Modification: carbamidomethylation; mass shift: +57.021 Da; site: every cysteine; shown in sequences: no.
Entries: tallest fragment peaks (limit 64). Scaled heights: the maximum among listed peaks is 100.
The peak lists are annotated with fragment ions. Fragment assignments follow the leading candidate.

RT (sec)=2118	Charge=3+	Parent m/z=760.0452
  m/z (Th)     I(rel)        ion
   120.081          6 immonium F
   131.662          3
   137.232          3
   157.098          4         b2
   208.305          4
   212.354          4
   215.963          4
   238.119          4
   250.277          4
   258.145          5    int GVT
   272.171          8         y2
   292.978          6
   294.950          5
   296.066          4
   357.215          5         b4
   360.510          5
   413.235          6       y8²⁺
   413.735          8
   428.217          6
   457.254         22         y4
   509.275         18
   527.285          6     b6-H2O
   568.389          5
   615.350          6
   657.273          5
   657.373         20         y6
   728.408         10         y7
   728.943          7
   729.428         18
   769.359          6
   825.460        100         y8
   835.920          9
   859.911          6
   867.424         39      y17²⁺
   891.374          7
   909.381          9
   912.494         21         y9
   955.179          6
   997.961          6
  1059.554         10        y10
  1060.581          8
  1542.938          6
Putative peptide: VGVTSTPGTGQSM[Oxidation]FSPASIGQPR
Posterior probability: 0.90
Precursor error: +3.4 ppm | Intensity explained: 59% | Bond coverage: 10 of 22 | Source protein: Nucleoporin NUP35 (NUP35, Q8NFH5) | Location: 124-146 | Species: Homo sapiens | Precursor neutral mass: 2277.114 Da

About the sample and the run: Sample origin: Homo sapiens. How were the ions fragmented? By HCD.